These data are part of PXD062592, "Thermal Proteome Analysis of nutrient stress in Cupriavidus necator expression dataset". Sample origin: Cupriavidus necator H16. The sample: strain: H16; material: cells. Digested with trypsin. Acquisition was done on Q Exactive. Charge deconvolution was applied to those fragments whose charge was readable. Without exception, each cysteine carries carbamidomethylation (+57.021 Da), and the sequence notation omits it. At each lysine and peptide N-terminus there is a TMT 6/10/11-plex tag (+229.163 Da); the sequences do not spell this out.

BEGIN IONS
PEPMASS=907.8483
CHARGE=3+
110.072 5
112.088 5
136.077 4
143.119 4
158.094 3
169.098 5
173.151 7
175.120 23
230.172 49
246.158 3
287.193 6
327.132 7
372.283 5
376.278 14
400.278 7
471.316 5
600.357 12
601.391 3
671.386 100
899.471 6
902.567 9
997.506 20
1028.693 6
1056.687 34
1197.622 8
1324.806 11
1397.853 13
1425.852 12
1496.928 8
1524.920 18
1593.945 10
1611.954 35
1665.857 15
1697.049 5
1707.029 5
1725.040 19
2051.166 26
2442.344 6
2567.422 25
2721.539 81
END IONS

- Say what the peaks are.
  175.120 is y1 +R; 246.158 is y2 +A; 671.386 is y6; 997.506 is y9 +PND; 1197.622 is y11 +SL; 1665.857 is y16; 287.193 is b1 +G; 400.278 is b2 +L; 471.316 is b3 +A; 600.357 is b4 +E; 1056.687 is b6 +VK; 1324.806 is b9 +PGN; 1425.852 is b10 +T; 1524.920 is b11 +V; 1611.954 is b12 +S; 1725.040 is b13 +L; 2051.166 is b16 +PND; 158.094 is y1-NH3; 1593.945 is b12-H2O; 1707.029 is b13-H2O; 372.283 is a2; 1028.693 is a6; 1397.853 is a10; 1496.928 is a11; 1697.049 is a13; 2721.539 is precursor; 327.132 is PND internal; 112.088 is immonium R-NH3; 230.172 is tag ion

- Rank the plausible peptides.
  {"GLAEVKPGNTVSLPNDPTNLAR": 0.99}

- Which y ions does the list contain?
  y1, y2, y6, y9, y11 and y16.